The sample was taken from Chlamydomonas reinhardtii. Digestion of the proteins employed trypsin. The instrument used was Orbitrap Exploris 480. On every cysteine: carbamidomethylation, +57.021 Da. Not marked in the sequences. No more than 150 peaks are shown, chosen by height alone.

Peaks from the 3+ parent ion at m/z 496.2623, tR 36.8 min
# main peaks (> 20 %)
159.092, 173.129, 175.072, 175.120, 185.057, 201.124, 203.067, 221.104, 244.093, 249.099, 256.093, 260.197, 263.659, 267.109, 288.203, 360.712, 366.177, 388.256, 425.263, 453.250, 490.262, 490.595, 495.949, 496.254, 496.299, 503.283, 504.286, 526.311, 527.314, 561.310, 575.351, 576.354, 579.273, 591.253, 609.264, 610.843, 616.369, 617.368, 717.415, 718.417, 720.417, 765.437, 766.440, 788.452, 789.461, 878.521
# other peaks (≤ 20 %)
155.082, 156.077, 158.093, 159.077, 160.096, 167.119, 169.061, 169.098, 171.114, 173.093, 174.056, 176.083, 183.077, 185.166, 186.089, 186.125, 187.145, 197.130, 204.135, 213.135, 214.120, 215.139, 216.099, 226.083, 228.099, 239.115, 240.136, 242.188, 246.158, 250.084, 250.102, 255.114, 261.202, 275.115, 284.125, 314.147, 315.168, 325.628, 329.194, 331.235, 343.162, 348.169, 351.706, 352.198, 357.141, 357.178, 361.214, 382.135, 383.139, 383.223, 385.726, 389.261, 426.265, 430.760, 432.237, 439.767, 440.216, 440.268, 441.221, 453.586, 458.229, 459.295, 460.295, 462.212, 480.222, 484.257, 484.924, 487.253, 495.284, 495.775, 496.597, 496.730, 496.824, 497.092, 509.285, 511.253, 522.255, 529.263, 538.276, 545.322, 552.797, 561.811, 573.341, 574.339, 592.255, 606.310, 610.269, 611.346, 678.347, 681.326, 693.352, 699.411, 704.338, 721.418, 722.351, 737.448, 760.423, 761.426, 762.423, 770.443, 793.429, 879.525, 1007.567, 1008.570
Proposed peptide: EHVNEIE[Dehydrated]KTHLR (confidence 0.90)
Mods: dehydration on E7; Share of listed intensity explained: 38%; Protein: Glucose-6-phosphate isomerase (CHLRE_03g175400v5, A8IE23); Residues: 86-97; Organism: Chlamydomonas reinhardtii; Residues whose order the peaks leave open: E7-K8
What each peak is: y1-NH3 158.093; y1 175.120; y3++ 213.135; a2 239.115; b2-H2O 249.099; b2-H2O isotope 250.102; y4++ 263.659; b2 267.109; y2 288.203; int(VNE) 343.162; b3-H2O 348.169; int(THL) 352.198; int(NEI) 357.178; b3 366.177; y6++ 383.223; y3 425.263; y3 isotope 426.265; y7-H2O++ 430.760; y7++ 439.767; y7++ isotope 440.268; y11+++ 453.250; y11+++ isotope 453.586; b4-H2O 462.212; b4 480.222; precursor-H2O+++ 490.262; precursor-H2O+++ isotope 490.595; y4-NH3 509.285; y4 526.311; y4 isotope 527.314; y9-NH3++ 552.797; y9++ 561.310; y9++ isotope 561.811; b5-H2O 591.253; b5-H2O isotope 592.255; b5 609.264; b5 isotope 610.269; y10++ 610.843; y10++ isotope 611.346; b6-H2O 704.338; b6 722.351; y6 765.437; y6 isotope 766.440; y7 878.521; y7 isotope 879.525; y8 1007.567; y8 isotope 1008.570